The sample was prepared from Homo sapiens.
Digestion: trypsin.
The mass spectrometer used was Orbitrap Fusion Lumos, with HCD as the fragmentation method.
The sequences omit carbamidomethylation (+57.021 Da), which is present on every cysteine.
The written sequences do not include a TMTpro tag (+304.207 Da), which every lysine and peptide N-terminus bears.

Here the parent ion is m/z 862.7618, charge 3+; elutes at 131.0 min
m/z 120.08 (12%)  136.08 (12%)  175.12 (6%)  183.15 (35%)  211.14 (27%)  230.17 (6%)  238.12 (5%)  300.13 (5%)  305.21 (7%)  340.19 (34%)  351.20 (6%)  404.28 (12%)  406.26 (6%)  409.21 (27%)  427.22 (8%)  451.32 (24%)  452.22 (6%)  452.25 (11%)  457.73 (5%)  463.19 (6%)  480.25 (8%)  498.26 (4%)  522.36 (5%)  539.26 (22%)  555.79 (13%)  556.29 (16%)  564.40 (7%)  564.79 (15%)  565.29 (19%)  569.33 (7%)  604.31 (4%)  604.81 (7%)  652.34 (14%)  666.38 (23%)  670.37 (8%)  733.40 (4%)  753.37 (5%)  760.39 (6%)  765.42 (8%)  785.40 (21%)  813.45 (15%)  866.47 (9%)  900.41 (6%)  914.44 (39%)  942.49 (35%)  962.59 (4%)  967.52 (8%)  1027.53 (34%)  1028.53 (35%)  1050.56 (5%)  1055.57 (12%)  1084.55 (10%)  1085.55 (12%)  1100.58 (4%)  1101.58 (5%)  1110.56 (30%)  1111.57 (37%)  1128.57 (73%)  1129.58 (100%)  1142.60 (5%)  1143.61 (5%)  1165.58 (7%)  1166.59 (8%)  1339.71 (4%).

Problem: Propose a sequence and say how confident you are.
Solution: VFDFELSSQDM[Oxidation]TTLLSYNR
Assignment confidence: 99%
Other candidates: none

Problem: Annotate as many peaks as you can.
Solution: {"175.12": "y(1)", "452.22": "y(3)", "539.26": "y(4)", "652.34": "y(5)", "765.42": "y(6)", "866.47": "y(7)", "967.52": "y(8)", "404.28": "b(1)", "666.38": "b(3)", "813.45": "b(4)", "942.49": "b(5)", "1055.57": "b(6)", "1142.60": "b(7)", "1050.56": "y(9)-CH4SO", "1165.58": "y(10)-CH4SO", "120.08": "F immonium", "136.08": "Y immonium", "305.21": "tag ion", "1143.61": "b(7) M+1", "1166.59": "y(10)-CH4SO M+1"}